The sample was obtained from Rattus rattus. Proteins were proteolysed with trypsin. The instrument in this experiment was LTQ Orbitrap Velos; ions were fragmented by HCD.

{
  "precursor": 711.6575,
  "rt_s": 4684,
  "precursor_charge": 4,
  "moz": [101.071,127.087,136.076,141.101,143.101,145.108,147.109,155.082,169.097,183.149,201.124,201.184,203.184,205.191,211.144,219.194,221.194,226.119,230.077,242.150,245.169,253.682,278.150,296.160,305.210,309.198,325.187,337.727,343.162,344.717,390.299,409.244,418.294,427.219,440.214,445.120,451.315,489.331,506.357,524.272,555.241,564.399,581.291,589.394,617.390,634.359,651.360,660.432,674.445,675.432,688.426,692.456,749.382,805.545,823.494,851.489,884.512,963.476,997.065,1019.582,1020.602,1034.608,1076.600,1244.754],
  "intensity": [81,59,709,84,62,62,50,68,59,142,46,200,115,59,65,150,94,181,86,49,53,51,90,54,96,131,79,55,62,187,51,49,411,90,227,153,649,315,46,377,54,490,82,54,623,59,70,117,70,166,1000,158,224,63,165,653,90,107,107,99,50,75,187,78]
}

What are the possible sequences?
[+304.2054]-LAQAYPAGPPTLDPINDLQLK[+304.2054] [99%]

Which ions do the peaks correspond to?
y1 +K[+304.2054] at 451.315 | y2 +L at 564.399 | y3 +Q at 692.456 | y4 +L at 805.545 | y6 +ND at 1034.608 | y8 +PI at 1244.754 | y13++ at 884.512 | y16++ +PAG at 997.065 | b1 +[+304.2054]-L at 418.294 | b2 +A at 489.331 | b3 +Q at 617.390 | b4 +A at 688.426 | b5 +Y at 851.489 | b7 +PA at 1019.582 | b8 +G at 1076.600 | y3-H2O at 674.445 | y3-NH3 at 675.432 | a1 at 390.299 | a3 at 589.394 | a4 at 660.432 | a5 at 823.494 | internal GP-CO at 127.087 | internal PA-CO at 141.101 | internal GP at 155.082 | internal PA at 169.097 | internal PI-CO at 183.149 | internal PI at 211.144 | internal PAG at 226.119 | internal ND at 230.077 | internal LQ at 242.150 | internal PPT-H2O at 278.150 | internal PPT at 296.160 | internal PIN at 325.187 | internal IND at 343.162 | internal PPTL at 409.244 | internal PTLD at 427.219 | internal DPIN at 440.214 | internal PPTLD at 524.272 | imm(Q) at 101.071 | imm(Y) at 136.076 | tag ion at 305.210 | b7 isotope at 1020.602

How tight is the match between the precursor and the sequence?
We calculate m/z 711.6586, so the error is -1.6 ppm.